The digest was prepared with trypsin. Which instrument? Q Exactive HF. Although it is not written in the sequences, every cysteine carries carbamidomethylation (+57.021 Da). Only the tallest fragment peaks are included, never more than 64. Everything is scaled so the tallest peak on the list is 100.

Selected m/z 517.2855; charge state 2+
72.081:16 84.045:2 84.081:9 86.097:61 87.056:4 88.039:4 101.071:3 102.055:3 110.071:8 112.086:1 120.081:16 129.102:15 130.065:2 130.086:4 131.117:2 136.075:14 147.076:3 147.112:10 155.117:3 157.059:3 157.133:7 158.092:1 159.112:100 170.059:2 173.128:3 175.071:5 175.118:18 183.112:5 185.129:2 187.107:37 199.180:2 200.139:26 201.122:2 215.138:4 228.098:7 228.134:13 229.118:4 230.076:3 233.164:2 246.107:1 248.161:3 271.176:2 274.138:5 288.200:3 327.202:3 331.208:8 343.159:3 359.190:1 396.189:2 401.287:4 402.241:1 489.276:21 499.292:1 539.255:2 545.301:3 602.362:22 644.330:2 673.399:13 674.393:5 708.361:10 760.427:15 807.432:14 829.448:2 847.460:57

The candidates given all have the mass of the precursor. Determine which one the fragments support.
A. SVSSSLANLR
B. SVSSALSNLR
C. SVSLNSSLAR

B: SVSSALSNLR. Matched b and y ions by option: 8 for A, 10 for B and 5 for C.

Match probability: 0.99
Fragment annotation:
72.08  imm(V)
86.10  imm(L/I)
87.06  imm(N)
112.09  imm(R-NH3)
147.08  int. SS-CO
157.06  int. SS-H2O
157.13  int. AL-CO
158.09  y1-NH3+
159.11  a2+
173.13  int. LS-CO
175.07  int. SS
175.12  y1+
183.11  int. LS-H2O
185.13  int. AL
187.11  b2+
201.12  int. LS
228.10  int. SSA-H2O
246.11  int. SSA
271.18  y2-NH3+
274.14  b3+
288.20  y2+
343.16  b4-H2O+
359.19  int. SSAL
402.24  y3+
489.28  y4+
602.36  y5+
673.40  y6+
760.43  y7+
829.45  y8-H2O+
847.46  y8+
Probable second peptide in the scan: NIVYVDGVR/2 at m/z 517.79, with b2+ 228.13, b3+ 327.20, y3+ 331.21, y5+ 545.30, y6+ 708.36, y7+ 807.43